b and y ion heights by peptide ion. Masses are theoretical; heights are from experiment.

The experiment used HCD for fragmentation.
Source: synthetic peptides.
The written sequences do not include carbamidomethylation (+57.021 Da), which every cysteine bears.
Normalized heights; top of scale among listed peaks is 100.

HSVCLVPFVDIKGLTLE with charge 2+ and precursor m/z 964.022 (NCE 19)
696.350(100) b6;
1231.693(62) y11;
833.953(14) b15²⁺;
890.495(13) b16²⁺;
225.098(12) b2;
783.429(11) b14²⁺;
597.281(11) b5;
773.477(10) y7;
1603.876(10) y14;
1039.539(10) b9;
1154.566(9) b10;
1330.762(8) y12;
888.504(7) y8;
660.393(6) y6;
1267.650(6) b11;
324.167(5) b3;
532.298(4) y5;
940.471(3) b8;
261.145(3) y2;
1395.745(2) b12

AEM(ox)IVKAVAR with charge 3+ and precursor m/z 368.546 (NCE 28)
452.276(100) y8²⁺;
416.262(91) y4;
516.797(67) y9²⁺;
544.357(67) y5;
643.425(50) y6;
345.224(31) y3;
201.087(29) b2;
246.156(26) y2;
272.682(23) y5²⁺;
348.122(23) b3;
378.758(22) y7²⁺;
756.509(18) y7;
175.119(18) y1;
322.216(16) y6²⁺;
461.206(10) b4;
560.275(2) b5;
208.634(1) y4²⁺;
759.407(1) b7;
688.370(1) b6;
380.207(1) b7²⁺

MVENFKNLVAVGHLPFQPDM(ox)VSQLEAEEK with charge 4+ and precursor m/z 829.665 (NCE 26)
963.009(100) b17²⁺;
933.452(63) y8;
696.322(60) y12²⁺;
898.979(25) b16²⁺;
718.362(21) y6;
776.919(20) b14²⁺;
1032.521(18) y9;
1142.566(17) b20²⁺;
1391.636(13) y12;
1069.049(12) b19²⁺;
846.420(11) y7;
605.278(11) y5;
720.377(11) b13²⁺;
824.080(8) b22³⁺;
476.235(8) y4;
1179.556(6) y10;
976.492(6) b8;
405.198(5) y3;
1192.100(5) b21²⁺;
276.155(5) y2;
231.116(4) b2;
488.750(4) b8²⁺;
1245.666(4) b11;
1552.830(4) b14;
749.365(4) b6;
1294.583(3) y11;
642.342(2) b17³⁺;
1146.598(2) b10;
467.230(2) y8²⁺;
590.282(2) y10²⁺;
882.411(2) y15²⁺;
863.408(2) b7;
621.270(2) b5;
623.337(2) b11²⁺;
147.113(2) y1;
1011.535(2) b18²⁺;
516.764(1) y9²⁺;
795.069(1) b21³⁺;
538.284(1) b9²⁺;
573.802(1) b10²⁺

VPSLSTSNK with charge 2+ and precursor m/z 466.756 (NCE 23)
417.222(100) y8²⁺;
736.384(19) y7;
833.436(11) y8;
197.128(11) b2;
536.267(8) y5;
649.352(4) y6;
449.235(3) y4;
147.113(3) y1;
368.695(2) y7²⁺;
284.160(2) b3;
397.245(2) b4;
225.121(1) y4²⁺

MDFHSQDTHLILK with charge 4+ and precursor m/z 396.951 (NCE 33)
147.113(100) y1;
260.197(71) y2;
362.739(39) y6²⁺;
486.365(36) y4;
312.216(29) y5²⁺;
373.281(27) y3;
352.201(27) y9³⁺;
397.888(19) y10³⁺;
623.424(12) y5;
839.499(11) y7;
596.328(8) y10²⁺;
247.075(6) b2;
446.910(5) y11³⁺;
724.472(4) y6;
550.217(4) b9²⁺;
420.253(4) y7²⁺;
1054.589(3) y9;
243.686(2) y4²⁺;
962.367(2) b8;
531.202(1) b4;
967.557(1) y8;
431.163(1) b7²⁺;
618.234(1) b5;
266.105(1) b4²⁺

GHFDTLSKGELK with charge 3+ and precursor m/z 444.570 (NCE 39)
195.088(100) b2;
147.113(39) y1;
446.261(35) y4;
260.197(29) y2;
661.388(23) y6;
342.156(22) b3;
457.183(20) b4;
558.231(13) b5;
574.356(9) y5;
671.315(5) b6;
389.239(2) y3;
774.472(1) y7;
875.520(1) y8

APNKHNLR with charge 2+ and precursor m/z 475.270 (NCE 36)
539.305(100) y4;
781.443(70) y6;
439.751(54) y7²⁺;
667.400(52) y5;
175.119(36) y1;
402.246(32) y3;
391.225(21) y6²⁺;
288.203(11) y2;
878.495(10) y7;
334.204(10) y5²⁺;
169.097(5) b2;
411.235(3) b4;
270.156(3) y4²⁺

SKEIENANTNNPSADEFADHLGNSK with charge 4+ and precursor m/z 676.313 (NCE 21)
744.342(100) y14²⁺;
496.564(32) y14³⁺;
801.363(24) y15²⁺;
608.284(21) b11²⁺;
858.385(10) y16²⁺;
908.908(7) y17²⁺;
534.578(6) y15³⁺;
701.346(6) b6;
965.930(6) y18²⁺;
695.815(5) y13²⁺;
1101.517(5) b10;
443.717(5) b8²⁺;
886.427(5) b8;
587.304(4) b5;
652.299(4) y12²⁺;
216.134(4) b2;
551.262(4) b10²⁺;
606.275(4) y17³⁺;
572.592(4) y16³⁺;
458.261(4) b4;
494.746(4) y9²⁺;
386.695(3) b7²⁺;
616.781(3) y11²⁺

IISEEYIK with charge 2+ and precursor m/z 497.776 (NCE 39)
768.377(100) y6;
260.197(60) y2;
147.113(47) y1;
423.260(40) y3;
552.303(27) y4;
227.175(21) b2;
881.461(21) y7;
681.345(9) y5;
314.207(1) b3;
572.293(1) b5;
735.356(1) b6

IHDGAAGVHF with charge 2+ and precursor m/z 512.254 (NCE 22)
455.712(100) y9²⁺;
773.358(77) y8;
251.150(63) b2;
429.714(51) b9²⁺;
303.145(21) y2;
658.331(18) y7;
721.363(17) b8;
366.177(15) b3;
494.236(6) b5;
530.272(6) y5;
459.235(4) y4;
565.273(3) b6;
166.086(3) y1;
601.309(2) y6;
622.294(2) b7;
910.417(2) y9;
858.422(2) b9;
423.199(1) b4;
402.214(1) y3